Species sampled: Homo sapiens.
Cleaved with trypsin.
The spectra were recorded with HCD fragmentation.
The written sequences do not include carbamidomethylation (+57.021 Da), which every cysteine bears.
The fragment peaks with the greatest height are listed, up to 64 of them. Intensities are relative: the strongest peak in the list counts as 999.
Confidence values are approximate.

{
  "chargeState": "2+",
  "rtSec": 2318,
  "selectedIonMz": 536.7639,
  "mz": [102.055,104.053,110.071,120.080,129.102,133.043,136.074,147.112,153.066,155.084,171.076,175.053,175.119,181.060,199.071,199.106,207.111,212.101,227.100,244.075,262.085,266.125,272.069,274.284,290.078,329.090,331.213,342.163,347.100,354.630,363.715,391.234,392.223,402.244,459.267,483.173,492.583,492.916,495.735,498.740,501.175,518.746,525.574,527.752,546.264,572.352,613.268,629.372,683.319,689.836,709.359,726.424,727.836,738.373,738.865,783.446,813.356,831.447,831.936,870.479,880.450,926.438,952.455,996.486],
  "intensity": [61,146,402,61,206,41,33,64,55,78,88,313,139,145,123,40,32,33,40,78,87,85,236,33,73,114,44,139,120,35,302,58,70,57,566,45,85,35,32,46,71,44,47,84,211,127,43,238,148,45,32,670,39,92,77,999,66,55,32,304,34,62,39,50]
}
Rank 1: (+42.01)-CSGPGLGAGVR
Match probability: 99%
Not ruled out: n/a
PTMs: acetylation on the N-terminus; Theoretical neutral mass: 1071.5131 Da; Precursor neutral mass: 1071.513 Da
Peak identities: y1 (175.119) | y3 (331.213) | y4 (402.244) | y5 (459.267) | y6 (572.352) | y7 (629.372) | y8 (726.424) | y8²⁺ (363.715) | y9 (783.446) | y9²⁺ (392.223) | y10 (870.479) | b2 (290.078) | b3 (347.100) | b5 (501.175) | b2-H2O (272.069) | b3-H2O (329.090) | a1 (175.053) | a2 (262.085) | p-H2O²⁺ (527.752) | int GPG (212.101) | imm. C(cam) (133.043)